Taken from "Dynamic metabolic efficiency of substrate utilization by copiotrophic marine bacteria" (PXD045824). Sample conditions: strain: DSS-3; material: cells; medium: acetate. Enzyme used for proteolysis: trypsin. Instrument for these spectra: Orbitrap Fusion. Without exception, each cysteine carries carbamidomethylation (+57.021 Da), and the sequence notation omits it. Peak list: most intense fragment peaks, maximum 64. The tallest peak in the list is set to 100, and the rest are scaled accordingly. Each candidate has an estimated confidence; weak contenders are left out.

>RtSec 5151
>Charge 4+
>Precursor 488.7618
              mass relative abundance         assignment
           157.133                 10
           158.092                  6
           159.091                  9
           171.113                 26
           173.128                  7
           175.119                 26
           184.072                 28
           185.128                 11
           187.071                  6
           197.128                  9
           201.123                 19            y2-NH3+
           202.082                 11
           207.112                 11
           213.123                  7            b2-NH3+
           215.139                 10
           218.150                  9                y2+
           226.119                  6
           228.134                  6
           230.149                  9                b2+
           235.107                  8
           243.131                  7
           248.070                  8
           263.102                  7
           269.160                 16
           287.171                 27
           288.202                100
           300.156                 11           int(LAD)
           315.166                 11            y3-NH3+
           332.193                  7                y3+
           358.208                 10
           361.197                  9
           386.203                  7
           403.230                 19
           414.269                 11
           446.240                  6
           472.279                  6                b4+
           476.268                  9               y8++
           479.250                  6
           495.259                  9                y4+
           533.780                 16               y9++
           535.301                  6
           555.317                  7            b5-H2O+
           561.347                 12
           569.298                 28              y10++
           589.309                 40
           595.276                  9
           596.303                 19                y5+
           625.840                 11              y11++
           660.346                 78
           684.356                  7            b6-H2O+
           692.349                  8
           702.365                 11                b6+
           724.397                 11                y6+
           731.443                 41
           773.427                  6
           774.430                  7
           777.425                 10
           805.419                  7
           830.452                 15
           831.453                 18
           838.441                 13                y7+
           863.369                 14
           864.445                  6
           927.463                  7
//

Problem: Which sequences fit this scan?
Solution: TKLETELADLNKTYNAK
How sure: almost certain, 99%
Probably co-isolated: GSGLAWDLR [z=2] - y1+ = 175.119 | b3+ = 202.082 | y2+ = 288.202 | b5+ = 386.203 | y3+ = 403.230 | y4+ = 589.309 | y5+ = 660.346 | y6+ = 773.427 | y7+ = 830.452